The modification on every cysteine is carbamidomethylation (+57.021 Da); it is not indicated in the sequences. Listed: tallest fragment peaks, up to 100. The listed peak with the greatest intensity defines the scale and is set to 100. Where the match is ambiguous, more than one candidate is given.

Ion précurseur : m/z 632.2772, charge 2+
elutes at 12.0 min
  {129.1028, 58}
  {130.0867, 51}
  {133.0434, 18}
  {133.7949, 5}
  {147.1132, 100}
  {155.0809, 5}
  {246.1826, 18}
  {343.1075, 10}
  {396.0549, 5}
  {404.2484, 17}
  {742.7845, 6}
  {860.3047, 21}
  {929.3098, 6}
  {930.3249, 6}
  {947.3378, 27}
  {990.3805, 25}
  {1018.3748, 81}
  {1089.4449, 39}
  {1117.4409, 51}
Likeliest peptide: (-17.03)-QACMDRDSAVK
Assignment confidence: confident, 99%
Other candidates: none in contention
Molecular formula: C49H82N16O19S2
Mass error: +1.2 ppm
Share of listed intensity explained: 95%
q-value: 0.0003
Source protein: TRAF family member-associated NF-kappa-B activator (TANK, Q92844)
Taxon: Homo sapiens
Precursor neutral mass: 1262.540 Da
Order not fixed by the main ion series: Q1-C3, M4-D7
Explained peaks: 129.1028 -> y1-H2O+, 130.0867 -> y1-NH3+, 133.0434 -> imm(C(cam)), 147.1132 -> y1+, 155.0809 -> a2+, 246.1826 -> y2+, 343.1075 -> b3+, 404.2484 -> y4+, 860.3047 -> b7+, 947.3378 -> b8+, 990.3805 -> a9+, 1018.3748 -> b9+, 1089.4449 -> a10+, 1117.4409 -> b10+

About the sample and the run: Sample origin: Homo sapiens. Recorded for this sample: material: cell-derived xenograft tumor; extract: HA-agarose immunoprecipitate, tryptic digest. Enzyme: trypsin. Instrument: Q Exactive HF; fragmentation: HCD.